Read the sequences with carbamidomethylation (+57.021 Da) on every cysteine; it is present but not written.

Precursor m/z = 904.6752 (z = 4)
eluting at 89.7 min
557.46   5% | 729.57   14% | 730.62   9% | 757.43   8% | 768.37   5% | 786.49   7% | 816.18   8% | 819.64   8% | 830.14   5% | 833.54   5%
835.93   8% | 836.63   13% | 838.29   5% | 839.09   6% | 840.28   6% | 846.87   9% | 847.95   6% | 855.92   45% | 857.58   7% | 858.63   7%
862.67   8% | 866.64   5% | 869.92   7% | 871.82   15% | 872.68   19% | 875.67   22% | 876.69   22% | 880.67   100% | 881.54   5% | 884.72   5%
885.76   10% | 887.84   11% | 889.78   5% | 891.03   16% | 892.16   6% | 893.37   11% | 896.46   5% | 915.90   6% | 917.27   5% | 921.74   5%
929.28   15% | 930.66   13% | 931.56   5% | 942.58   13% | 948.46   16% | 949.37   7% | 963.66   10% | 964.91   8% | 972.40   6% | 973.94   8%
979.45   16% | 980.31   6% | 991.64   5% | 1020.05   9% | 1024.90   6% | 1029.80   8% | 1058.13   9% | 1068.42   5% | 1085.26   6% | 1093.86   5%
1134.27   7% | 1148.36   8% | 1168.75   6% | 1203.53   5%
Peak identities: {"729.57": "y7", "885.76": "y16^2", "929.28": "y17^2 +S", "979.45": "y18^2 +T", "1093.86": "y20^2 +EV", "948.46": "y26^3", "875.67": "b8", "1168.75": "b21^2", "930.66": "y18-H3PO4^2", "757.43": "b7-NH3", "857.58": "b8-H2O", "871.82": "b16-H2O^2"}
Assignment: VAEFNNVTPLSEEEVTSVKDM[+15.9949]S[+79.9663]PSAETEAPLAK (likely, 80%); alternatively VAEFNNVTPLSEEEVTSVKDM[+15.9949]SPS[+79.9663]AETEAPLAK (unlikely, 5%)
The site of the modification is ambiguous.

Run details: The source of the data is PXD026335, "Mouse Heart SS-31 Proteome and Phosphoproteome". Material from Mus musculus was analysed. The sample: material: heart; extract: phosphopeptide enrichment (Fe-IMAC); method: LTQ Orbitrap Velos, CID ion trap MS/MS. The protease used was trypsin. The fragments were produced by CID. Expect fragment mass errors of up to 0.5 m/z.